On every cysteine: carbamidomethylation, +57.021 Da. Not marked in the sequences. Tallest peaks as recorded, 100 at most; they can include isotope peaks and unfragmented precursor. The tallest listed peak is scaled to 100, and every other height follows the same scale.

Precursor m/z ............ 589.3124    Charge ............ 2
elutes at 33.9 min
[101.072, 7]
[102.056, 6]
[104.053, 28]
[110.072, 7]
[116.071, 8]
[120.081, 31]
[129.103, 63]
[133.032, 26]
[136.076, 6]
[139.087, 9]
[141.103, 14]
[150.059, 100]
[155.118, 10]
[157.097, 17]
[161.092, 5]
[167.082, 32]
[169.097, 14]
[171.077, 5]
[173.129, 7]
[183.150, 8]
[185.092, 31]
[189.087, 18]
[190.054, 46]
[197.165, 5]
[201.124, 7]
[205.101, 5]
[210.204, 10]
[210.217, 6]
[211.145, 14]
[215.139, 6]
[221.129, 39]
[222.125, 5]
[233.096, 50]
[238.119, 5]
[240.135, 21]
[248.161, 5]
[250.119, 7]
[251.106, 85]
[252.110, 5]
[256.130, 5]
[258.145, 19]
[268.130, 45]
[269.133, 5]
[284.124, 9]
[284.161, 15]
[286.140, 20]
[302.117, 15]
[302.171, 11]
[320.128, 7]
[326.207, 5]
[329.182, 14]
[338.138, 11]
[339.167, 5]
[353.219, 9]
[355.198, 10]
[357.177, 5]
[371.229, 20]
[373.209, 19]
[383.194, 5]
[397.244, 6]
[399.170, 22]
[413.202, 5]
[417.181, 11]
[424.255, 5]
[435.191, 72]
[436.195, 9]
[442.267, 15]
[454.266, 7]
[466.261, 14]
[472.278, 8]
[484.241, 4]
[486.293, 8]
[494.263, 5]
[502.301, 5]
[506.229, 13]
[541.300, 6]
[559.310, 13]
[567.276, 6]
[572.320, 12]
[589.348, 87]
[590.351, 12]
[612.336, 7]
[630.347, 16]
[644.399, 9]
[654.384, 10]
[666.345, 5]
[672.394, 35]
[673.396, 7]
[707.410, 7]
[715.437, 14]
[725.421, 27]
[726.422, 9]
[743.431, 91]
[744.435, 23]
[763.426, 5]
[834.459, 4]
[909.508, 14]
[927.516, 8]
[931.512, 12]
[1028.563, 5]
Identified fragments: y1 150.059, y2 251.106, y3 338.138, y4 435.191, y5 506.229, b2 258.145, b3 371.229, b4 472.278, b5 559.310, b6 672.394, b7 743.431, b9 927.516, b10 1028.563, y2-H2O 233.096, y3-H2O 320.128, y4-H2O 417.181, b2-H2O 240.135, b3-H2O 353.219, b4-H2O 454.266, b5-H2O 541.300, b6-H2O 654.384, b7-H2O 725.421, b9-H2O 909.508, a6 644.399, a7 715.437, int(AP-CO) 141.103, int(PS-CO) 157.097, int(TS-CO) 161.092, int(PS-H2O) 167.082, int(AP) 169.097, int(TS-H2O) 171.077, int(SL-CO) 173.129, int(PS) 185.092, int(TS) 189.087, int(SL) 201.124, int(IT) 215.139, int(APS-H2O) 238.119, int(APS) 256.130, int(PST-H2O) 268.130, int(ITS-H2O) 284.161, int(PST) 286.140, int(ITS) 302.171, int(APST) 357.177, int(TSLA) 373.209, E immonium 102.056, M immonium 104.053, y2 M+1 252.110, int(PST-H2O) M+1 269.133, y4 M+1 436.195, b6 M+1 673.396, b7-H2O M+1 726.422, b7 M+1 744.435
Possible identities:
1. KEITSLAPSTM (prob. 99%)
Modified residues: none
Molecular formula: C50H88N12O18S
Intensity explained: 62%
Backbone bonds with an ion: 9 of 10
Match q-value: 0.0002
Residues whose order the peaks leave open: K1-E2

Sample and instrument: The sample was taken from Macrostomum lignano. Conditions of this sample: strain: DV1; material: tail tissue; extract: deglycosylated. The protein sample was treated with Lys-N for digestion. Mass spectrometer: Q Exactive. Fragmentation method: HCD.